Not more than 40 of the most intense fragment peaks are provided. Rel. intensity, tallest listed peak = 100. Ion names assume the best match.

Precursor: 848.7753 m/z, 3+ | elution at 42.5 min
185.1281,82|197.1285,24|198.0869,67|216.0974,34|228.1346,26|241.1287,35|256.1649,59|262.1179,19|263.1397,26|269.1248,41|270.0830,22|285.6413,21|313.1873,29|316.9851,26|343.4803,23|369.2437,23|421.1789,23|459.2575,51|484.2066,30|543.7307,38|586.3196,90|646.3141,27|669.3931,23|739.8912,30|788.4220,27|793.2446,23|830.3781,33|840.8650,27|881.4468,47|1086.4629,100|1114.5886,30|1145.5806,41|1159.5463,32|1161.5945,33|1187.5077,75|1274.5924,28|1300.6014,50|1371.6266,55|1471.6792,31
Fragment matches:
586.32: y6
1145.58: y11
739.89: y14^2 +PHV
881.45: y17^2 +PDA
185.13: b2 +AI
256.16: b3 +A
369.24: b4 +L
313.19: int ALQ
421.18: int DAPH
ID: AIALQAQSPDAPHVDSIMLPGVGEK (good)
Modified residues: none
Formula: C111H182N30O36S
Calculated mass: 2543.3054 Da
Error: -0.5 ppm
Intensity explained: 28%
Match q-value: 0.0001
Protein: Genetic interactor of prohibitins 3, mitochondrial (CTHT_0008650, G0S041)
Location: 536-560
Species: Chaetomium thermophilum
Stretches of unproven order: A1-I2, Q5-S8, P9-A11, P12-V14, D15-L19, P20-K25

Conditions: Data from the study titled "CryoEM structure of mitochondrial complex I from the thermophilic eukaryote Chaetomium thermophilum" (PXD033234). This sample is of Thermochaetoides thermophila origin. Sample conditions: material: purified mitochondrial complex I. The proteins underwent trypsin digestion. Note that the data were acquired on Orbitrap Fusion Lumos with HCD fragmentation.